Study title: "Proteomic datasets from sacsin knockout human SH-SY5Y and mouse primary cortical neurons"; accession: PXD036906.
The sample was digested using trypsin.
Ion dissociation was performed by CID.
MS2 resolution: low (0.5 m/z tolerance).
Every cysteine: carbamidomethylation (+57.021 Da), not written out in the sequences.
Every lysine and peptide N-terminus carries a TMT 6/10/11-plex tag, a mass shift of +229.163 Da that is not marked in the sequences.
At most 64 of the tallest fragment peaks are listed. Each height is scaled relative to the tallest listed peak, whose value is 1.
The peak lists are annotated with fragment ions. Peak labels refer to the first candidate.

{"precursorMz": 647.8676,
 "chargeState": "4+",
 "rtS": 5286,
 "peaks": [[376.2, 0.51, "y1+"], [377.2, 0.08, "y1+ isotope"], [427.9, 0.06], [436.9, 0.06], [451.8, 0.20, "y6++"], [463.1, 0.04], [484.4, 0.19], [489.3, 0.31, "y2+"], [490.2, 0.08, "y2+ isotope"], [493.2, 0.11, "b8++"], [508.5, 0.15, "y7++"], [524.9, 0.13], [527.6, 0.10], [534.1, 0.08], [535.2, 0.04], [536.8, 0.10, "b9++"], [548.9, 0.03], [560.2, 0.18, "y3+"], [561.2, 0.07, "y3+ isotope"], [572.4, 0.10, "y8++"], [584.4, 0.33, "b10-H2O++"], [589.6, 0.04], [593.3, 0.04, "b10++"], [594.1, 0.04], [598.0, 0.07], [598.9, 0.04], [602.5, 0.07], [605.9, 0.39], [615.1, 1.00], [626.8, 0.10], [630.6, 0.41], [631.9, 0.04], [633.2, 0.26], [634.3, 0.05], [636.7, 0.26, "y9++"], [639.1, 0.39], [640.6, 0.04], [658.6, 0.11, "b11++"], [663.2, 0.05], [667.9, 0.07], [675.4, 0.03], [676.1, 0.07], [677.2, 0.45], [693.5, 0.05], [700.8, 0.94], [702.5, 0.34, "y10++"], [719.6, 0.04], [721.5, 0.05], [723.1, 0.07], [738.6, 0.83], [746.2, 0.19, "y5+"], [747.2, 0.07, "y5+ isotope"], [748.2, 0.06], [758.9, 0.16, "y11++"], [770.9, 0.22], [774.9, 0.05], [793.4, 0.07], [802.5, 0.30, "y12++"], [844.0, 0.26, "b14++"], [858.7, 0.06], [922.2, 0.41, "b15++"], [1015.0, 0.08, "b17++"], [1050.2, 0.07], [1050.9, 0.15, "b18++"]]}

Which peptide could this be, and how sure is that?
GEVAGQTLSLMEQLRGEALK
Match confidence: firm
Competing matches: none close

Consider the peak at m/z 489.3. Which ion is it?
m/z 489.3, ion y2+, the last 2 residues (LK), charge 1+.

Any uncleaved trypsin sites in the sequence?
The enzyme failed to cut after R15, giving a count of 1.

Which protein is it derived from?
Glutamine--tRNA ligase (Qars1, Q8BML9), residues 211 to 230.

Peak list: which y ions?
y1, y2, y3, y5, y6, y7, y8, y9, y10, y11 and y12.